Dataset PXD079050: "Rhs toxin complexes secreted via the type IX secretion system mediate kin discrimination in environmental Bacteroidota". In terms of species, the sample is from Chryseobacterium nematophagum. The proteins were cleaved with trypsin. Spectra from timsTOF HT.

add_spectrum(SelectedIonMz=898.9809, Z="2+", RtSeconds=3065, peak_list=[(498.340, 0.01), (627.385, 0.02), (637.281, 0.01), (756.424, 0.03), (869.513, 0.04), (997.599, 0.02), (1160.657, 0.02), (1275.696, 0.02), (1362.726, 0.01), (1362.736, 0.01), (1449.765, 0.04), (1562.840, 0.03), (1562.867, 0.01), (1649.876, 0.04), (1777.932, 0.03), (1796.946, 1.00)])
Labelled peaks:
m/z 756.424: b7
m/z 869.513: b8
Top hit: LEADTLLLVADEFGYK
Probability correct: 0.60
Other possibilities: none of these (0.40)
Precursor neutral mass: 1795.947 Da